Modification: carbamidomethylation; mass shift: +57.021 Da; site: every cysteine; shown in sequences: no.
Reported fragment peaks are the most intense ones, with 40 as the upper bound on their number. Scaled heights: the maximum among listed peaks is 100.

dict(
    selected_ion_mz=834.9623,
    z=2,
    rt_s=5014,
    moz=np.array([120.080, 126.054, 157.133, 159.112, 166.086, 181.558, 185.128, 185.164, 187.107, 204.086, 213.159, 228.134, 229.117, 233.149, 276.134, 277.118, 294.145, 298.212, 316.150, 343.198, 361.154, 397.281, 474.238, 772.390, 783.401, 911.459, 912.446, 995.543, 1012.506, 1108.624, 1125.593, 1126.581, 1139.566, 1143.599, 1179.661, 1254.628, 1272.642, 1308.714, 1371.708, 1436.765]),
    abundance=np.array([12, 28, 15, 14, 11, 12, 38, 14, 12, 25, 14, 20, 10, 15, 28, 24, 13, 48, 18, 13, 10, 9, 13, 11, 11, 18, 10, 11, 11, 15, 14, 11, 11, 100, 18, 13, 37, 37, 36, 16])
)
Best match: ALIVEPSRELAEQTL, firm
Mods: none; Formula: C73H125N19O25; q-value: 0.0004; Protein match: ATP-dependent RNA helicase DDX1 (DDX1, Q92499); Residues: 289-303; Taxon: Homo sapiens; Measured neutral mass: 1667.910 Da; Cleavage: one end was not made by the enzyme
Fragment assignments:
- y2, 233.149
- y10, 1143.599
- y11, 1272.642
- y12, 1371.708
- b2, 185.128
- b3, 298.212
- b4, 397.281
- b9, 995.543
- b10, 1108.624
- b11, 1179.661
- b12, 1308.714
- b13, 1436.765
- y3-H2O, 343.198
- y10-H2O, 1125.593
- y10-NH3, 1126.581
- y11-H2O, 1254.628
- a2, 157.133
- int. IV-CO, 185.164
- int. IV, 213.159
- int. VE, 229.117

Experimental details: Taxon: Homo sapiens. The proteins were cleaved with chymotrypsin. These are HCD spectra acquired on Orbitrap Eclipse.